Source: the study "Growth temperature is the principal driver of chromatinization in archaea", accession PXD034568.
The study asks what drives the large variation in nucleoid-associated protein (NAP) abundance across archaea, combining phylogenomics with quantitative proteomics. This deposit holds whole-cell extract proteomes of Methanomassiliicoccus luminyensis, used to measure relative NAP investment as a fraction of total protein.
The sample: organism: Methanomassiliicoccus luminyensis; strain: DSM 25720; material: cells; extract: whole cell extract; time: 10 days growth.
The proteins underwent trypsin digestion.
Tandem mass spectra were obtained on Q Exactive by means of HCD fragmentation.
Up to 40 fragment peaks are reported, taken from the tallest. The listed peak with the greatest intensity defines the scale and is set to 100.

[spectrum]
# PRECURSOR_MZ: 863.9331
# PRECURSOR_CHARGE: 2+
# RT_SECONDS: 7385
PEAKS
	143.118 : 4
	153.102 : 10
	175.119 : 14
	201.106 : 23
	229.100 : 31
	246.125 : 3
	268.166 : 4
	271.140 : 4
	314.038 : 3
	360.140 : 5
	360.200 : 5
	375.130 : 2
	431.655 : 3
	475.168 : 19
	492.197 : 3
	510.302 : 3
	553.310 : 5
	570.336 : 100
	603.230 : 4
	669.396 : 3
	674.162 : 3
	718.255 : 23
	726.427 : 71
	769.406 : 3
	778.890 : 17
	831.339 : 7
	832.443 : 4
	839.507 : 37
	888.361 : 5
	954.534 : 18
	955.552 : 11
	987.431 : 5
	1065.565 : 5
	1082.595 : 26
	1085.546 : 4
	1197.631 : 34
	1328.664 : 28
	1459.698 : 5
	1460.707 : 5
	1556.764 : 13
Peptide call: GIPMMN[Deamidated]QDIGVPLGQR, probability 99%
Modified residues: deamidation on N6
Precursor error: -1.5 ppm
Cleavages seen: 12 of 15
Peak identities:
| m/z | ion |
|---|---|
| 143.12 | a(2) |
| 153.10 | b(2)-H2O |
| 175.12 | y(1) |
| 201.11 | int(PM-CO) |
| 229.10 | int(PM) |
| 268.17 | b(3) |
| 360.14 | int(PMM) |
| 360.20 | y(3) |
| 475.17 | int(PMMN[Deamidated]) |
| 553.31 | y(5)-NH3 |
| 570.34 | y(5) |
| 603.23 | int(PMMN[Deamidated]Q) |
| 669.40 | y(6) |
| 718.26 | int(PMMN[Deamidated]QD) |
| 726.43 | y(7) |
| 778.89 | y(14)++ |
| 839.51 | y(8) |
| 888.36 | b(8) |
| 954.53 | y(9) |
| 1065.57 | y(10)-NH3 |
| 1082.60 | y(10) |
| 1197.63 | y(11) |
| 1328.66 | y(12) |
| 1459.70 | y(13) |
| 1460.71 | y(13) isotope |
| 1556.76 | y(14) |